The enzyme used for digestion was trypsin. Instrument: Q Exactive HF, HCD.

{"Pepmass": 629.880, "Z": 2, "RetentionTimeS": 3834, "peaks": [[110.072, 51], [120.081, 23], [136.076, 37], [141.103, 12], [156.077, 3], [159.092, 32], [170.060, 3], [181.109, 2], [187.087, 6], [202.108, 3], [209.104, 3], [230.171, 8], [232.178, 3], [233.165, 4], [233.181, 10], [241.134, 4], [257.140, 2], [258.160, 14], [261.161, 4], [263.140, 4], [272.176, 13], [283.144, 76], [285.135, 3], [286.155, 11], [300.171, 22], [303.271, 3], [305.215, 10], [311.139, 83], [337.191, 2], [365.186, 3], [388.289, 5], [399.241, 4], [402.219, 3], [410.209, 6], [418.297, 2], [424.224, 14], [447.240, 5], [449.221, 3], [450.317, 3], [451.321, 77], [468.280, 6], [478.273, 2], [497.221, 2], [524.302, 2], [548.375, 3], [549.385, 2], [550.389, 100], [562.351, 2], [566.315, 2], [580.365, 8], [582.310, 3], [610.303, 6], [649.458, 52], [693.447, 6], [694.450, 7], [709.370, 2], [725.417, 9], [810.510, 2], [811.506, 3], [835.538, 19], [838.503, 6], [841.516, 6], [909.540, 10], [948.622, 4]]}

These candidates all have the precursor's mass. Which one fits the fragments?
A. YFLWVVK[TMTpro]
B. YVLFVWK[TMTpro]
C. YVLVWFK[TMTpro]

Answer A: YFLWVVK[TMTpro].

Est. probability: 95%
Peak labels: immonium F 120.081; immonium Y 136.076; immonium W 159.092; int FL-CO 233.165; int WV-CO 258.160; int FL 261.161; int LW-CO 272.176; a2 283.144; int WV 286.155; int LW 300.171; intact tag 305.215; b2 311.139; int LWV 399.241; b3 424.224; int FLW 447.240; y1 451.321; y2 550.389; a4 582.310; b4 610.303; y3 649.458; b5 709.370; y4 835.538; y5 948.622